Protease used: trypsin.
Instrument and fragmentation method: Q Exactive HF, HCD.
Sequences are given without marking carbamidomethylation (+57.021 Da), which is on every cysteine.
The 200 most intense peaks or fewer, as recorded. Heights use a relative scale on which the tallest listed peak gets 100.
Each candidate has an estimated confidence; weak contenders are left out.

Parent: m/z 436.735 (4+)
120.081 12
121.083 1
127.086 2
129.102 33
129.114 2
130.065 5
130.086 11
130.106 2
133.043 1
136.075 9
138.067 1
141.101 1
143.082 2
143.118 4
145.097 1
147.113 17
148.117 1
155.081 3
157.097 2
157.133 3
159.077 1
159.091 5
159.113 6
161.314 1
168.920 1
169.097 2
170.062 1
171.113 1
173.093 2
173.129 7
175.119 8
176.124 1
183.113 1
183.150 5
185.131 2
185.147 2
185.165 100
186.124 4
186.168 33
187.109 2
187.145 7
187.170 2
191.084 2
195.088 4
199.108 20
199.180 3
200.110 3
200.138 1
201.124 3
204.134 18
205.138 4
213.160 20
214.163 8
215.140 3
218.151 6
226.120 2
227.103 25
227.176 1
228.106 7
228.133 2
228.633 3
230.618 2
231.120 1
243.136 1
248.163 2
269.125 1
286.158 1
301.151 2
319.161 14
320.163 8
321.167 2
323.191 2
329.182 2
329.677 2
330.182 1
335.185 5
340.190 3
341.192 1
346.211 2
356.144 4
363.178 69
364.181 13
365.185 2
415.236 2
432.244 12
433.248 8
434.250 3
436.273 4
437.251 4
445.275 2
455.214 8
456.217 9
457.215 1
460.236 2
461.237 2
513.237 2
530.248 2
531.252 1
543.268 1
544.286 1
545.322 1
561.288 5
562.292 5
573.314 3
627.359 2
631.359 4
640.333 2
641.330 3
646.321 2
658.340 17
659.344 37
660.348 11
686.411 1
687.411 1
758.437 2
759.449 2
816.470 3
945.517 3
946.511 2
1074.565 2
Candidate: HGPAPIPEEGKWVQAK
Confidence: confident
Not ruled out: none found
Calculated monoisotopic mass: 1742.9104 Da | Intensity explained: 28% | Backbone bonds with an ion: 12 of 15 | Measured neutral mass: 1742.911 Da
Assigned peaks:
129.102	y1-H2O
130.086	y1-NH3
147.113	y1
148.117	y1 M+1
159.091	imm W
195.088	b2
200.138	y2-H2O
201.124	y2-NH3
218.151	y2
226.120	int. GPA
230.618	b5++
231.120	b5++ M+1
329.182	y3-NH3
335.185	a4
340.190	int. IPE
341.192	int. IPE M+1
346.211	y3
356.144	int. PEE
363.178	b4
364.181	b4 M+1
365.185	b4 M+2
445.275	y4
460.236	b5
545.322	a6
573.314	b6
631.359	y5
641.330	b12-H2O++
816.470	y7
945.517	y8
1074.565	y9